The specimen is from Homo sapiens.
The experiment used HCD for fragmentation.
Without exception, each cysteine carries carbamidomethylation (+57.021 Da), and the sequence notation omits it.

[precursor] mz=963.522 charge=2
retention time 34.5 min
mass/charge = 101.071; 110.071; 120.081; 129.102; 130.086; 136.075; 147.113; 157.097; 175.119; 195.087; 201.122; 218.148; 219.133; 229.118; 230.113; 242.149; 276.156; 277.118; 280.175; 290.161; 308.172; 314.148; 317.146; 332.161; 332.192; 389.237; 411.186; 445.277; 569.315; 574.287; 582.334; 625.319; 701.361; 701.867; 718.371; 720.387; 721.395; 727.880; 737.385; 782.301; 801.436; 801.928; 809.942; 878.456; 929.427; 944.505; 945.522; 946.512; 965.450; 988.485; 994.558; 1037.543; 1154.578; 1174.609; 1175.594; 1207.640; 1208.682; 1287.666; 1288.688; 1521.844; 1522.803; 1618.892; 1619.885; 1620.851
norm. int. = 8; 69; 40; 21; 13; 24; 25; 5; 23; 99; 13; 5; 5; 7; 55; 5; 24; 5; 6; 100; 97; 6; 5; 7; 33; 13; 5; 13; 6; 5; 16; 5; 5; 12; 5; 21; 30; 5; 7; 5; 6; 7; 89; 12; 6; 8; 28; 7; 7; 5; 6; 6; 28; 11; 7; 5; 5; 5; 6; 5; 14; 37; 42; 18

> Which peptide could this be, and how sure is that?
HGLPPSETIAIVEHINAK
P(correct): 0.99

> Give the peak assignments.
110.07 is Imm-H, 129.10 is y1-H2O, 130.09 is y1-NH3, 147.11 is y1, 195.09 is b2, 201.12 is y2-NH3, 218.15 is y2, 229.12 is VE internal, 280.18 is a3, 290.16 is b3-H2O, 308.17 is b3, 332.19 is y3, 411.19 is PPSE internal, 445.28 is y4, 582.33 is y5, 625.32 is PPSETI internal, 801.44 is y15-NH3^2, 809.94 is y15^2, 994.56 is y9, 1618.89 is y15, 1619.89 is y15 13C

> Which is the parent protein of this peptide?
Pyridoxal phosphate homeostasis protein (PLPBP, O94903), residues 154 to 171.

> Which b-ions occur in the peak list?
b2 and b3.

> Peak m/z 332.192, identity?
Identity of m/z 332.192: y3 - the last 3 residues (NAK), charge 1+.

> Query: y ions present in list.
y1, y2, y3, y4, y5, y9 and y15.